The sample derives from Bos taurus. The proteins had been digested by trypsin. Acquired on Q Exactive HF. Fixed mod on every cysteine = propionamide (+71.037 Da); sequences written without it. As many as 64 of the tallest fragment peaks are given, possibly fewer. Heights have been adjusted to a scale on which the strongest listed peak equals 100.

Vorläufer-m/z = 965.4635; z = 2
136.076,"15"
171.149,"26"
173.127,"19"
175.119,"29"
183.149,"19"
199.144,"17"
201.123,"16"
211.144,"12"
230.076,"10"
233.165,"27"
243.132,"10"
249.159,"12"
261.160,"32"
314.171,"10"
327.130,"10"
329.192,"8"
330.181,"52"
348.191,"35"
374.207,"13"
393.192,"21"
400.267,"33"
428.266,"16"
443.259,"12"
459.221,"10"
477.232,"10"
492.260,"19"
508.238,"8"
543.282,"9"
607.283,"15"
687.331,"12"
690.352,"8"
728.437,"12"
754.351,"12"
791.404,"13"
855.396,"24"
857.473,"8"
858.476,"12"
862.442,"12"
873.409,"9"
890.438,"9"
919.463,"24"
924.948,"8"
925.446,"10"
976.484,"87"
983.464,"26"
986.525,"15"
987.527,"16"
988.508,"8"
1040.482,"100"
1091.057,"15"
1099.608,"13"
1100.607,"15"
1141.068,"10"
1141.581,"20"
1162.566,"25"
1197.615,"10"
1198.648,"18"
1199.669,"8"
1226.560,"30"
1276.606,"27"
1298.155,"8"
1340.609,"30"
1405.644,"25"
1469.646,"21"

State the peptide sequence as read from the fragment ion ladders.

Precursor at m/z 965.4635 and 2+, hence neutral mass 1928.912 Da.

The y ladder begins at 19.018 (water plus a proton) and is read from the C-terminus:
y1 175.119: +156.101 = R
y3 393.192: +218.073 = a mass that would fit A + M(+15.99), or M + S
y4 492.260: +99.068 = V
y5 607.283: +115.023 = D
y6 754.351: +147.068 = F
y7 855.396: +101.045 = T
y(n) 983.464: +128.068 = a mass that would fit Q, or A + G
y(n) 1040.482: +57.018 = G
y(n) 1226.560: +186.078 = W
y(n) 1340.609: +114.049 = N
y(n) 1469.646: +129.037 = E
From the last y ion up to MH+: 460.27 = a stretch that the mass alone does not identify

b series, reading in from the N-terminus, initial value a proton (1.007):
b2 261.160: +260.153 = a mass that would fit F + L/I
b3 348.191: +87.031 = S
b(n) 890.438: +542.247 = a stretch that the mass alone does not identify

The complement of y 1469.646 lies 113.09 from b 348.191: L/I

Reading, N- to C-terminus: [gap 260.153]SLENWG[gap 128.068]TFDV[gap 218.073]R (unresolved stretches are given as masses). L stands for leucine or isoleucine, which have the same mass.

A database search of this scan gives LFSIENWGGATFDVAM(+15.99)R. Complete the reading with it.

260.153 Da is LF, whose residues add up to 260.152.
128.068 Da is GA, whose residues add up to 128.059.
218.073 Da is AM(+15.99), whose residues add up to 218.073.
Calculated mass 1928.909 Da; observed 1928.912 Da.

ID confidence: 0.99
Peak annotations: y1 = 175.119; y3 = 393.192; y4 = 492.260; y5 = 607.283; y6 = 754.351; y7 = 855.396; y9 = 983.464; y10 = 1040.482; y11 = 1226.560; y12 = 1340.609; y13 = 1469.646; b2 = 261.160; b3 = 348.191; b7 = 890.438; y3-64 = 329.192; y6-64 = 690.352; y7-64 = 791.404; y9-64 = 919.463; y10-64 = 976.484; y11-64 = 1162.566; y12-64 = 1276.606; y13-64 = 1405.644; b3-18 = 330.181; b4-18 = 443.259; b6-17 = 687.331; b7-17 = 873.409; a2 = 233.165; a7 = 862.442; int SI-28 = 173.127; int SI = 201.123; int IE = 243.132; int FSIE = 477.232